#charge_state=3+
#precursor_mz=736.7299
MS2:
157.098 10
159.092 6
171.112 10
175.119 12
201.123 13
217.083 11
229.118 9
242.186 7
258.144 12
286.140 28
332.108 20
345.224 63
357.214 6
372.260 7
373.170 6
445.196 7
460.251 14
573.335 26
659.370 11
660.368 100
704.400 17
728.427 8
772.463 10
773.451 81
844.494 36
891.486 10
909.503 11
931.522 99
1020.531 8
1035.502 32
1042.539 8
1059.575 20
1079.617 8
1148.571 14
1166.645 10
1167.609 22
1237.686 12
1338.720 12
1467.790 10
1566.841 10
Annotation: {"286.140": "b3+", "1237.686": "y11+", "258.144": "a3+", "1338.720": "y12+", "659.370": "y5+", "909.503": "y7+", "772.463": "y6+", "1166.645": "y10+", "1467.790": "y13+", "1566.841": "y14+", "157.098": "b2+", "1042.539": "b11+", "1079.617": "y9+"}
Peptide: VGEVSGIVETASGLHIIERLE (0.90)
Chemical formula: C96H162N26O33
Share of listed intensity explained: 18%
Bonds covered: 11 of 20
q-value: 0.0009
Measured neutral mass: 2207.168 Da
Order taken from the database: V1-G2, V4-I7, G13-L14, I17-E21

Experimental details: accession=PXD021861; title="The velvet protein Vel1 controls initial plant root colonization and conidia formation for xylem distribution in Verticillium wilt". The sample comes from Verticillium dahliae JR2. Sample conditions: strain: JR2; material: mycelium; medium: potato dextrose medium; time: 72 h growth; extract: GFP-Trap affinity pull-down. The proteins had been digested by trypsin. Data were collected on Q Exactive HF. Fragment peaks have been charge-reduced to 1+ wherever their charge could be determined.